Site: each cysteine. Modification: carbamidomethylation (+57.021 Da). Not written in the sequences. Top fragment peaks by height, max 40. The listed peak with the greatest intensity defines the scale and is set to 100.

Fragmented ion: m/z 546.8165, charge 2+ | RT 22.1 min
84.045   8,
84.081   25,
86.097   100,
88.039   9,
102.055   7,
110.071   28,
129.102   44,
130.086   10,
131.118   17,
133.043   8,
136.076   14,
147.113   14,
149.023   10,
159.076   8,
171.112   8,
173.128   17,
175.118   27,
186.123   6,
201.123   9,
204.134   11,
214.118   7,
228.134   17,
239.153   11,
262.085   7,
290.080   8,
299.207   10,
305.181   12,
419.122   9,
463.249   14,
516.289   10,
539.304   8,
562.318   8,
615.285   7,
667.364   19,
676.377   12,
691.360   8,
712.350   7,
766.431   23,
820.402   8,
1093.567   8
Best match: LGGVVQQHVR (99%)
PTMs: none
Intensity explained: 41%
Bonds covered: 6 of 9
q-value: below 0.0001
From protein: Syntaxin-12, putative (G4LZ54)
Protein's organism: Schistosoma mansoni
Order not shown by the fragments: L1-G2, Q7-V9
Interpreted peaks:
immonium Q-NH3	84.05
immonium L/I	86.10
immonium H	110.07
b2+	171.11
y1+	175.12
int GGV	214.12
b3+	228.13
y4+	539.30
y5+	667.36
y6+	766.43

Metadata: Biological source: Schistosoma mansoni. Adult worms perfused from mice at 45 days, fixed in RNAlater, microdissected; sonicated, RapiGest denaturation, reduction/alkylation, trypsin digestion; nano-LC-MS/MS DDA on Q Exactive HF, Orbitrap Fusion (CID/HCD) or Q Exactive (geLC). Recorded for this sample: material: male head; time: adult, 45 days after mouse infection; sex: male. Enzyme used for proteolysis: trypsin.